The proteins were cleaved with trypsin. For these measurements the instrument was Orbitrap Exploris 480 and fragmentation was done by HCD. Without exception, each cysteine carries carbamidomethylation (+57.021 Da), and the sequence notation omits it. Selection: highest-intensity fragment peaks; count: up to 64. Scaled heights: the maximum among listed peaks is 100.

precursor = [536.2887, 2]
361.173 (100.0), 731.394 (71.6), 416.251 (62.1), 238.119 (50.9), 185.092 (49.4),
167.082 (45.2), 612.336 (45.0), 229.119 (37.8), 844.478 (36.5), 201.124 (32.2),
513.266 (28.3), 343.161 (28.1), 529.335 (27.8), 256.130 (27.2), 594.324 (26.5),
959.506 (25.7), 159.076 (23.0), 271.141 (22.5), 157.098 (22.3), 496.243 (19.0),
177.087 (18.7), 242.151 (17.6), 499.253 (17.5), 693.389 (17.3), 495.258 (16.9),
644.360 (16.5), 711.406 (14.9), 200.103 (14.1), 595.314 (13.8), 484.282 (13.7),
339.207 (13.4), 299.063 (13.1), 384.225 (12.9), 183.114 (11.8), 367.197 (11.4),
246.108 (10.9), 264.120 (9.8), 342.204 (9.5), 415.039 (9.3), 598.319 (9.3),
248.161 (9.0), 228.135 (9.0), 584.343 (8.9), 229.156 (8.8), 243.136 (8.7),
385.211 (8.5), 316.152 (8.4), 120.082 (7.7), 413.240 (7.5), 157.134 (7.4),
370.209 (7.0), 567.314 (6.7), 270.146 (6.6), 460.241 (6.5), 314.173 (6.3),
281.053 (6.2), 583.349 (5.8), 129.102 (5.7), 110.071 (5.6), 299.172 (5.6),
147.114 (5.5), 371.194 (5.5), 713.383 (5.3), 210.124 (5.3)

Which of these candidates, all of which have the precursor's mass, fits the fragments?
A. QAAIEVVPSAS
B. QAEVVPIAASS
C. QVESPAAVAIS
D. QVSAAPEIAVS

(A)

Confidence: 0.99
Fragment matches: 177.087: y2+ +AS, 264.120: y3+ +S, 361.173: y4+ +P, 460.241: y5+ +V, 200.103: b2+ +QA, 271.141: b3+ +A, 384.225: b4+ +I, 513.266: b5+ +E, 612.336: b6+ +V, 711.406: b7+ +V, 159.076: y2-H2O+, 246.108: y3-H2O+, 343.161: y4-H2O+, 367.197: b4-NH3+, 495.258: b5-H2O+, 496.243: b5-NH3+, 594.324: b6-H2O+, 595.314: b6-NH3+, 693.389: b7-H2O+, 584.343: a6+, 238.119: int PSA-H2O, 256.130: int PSA, 314.173: int AIE, 342.204: int IEV, 385.211: int AAIE, 413.240: int AIEV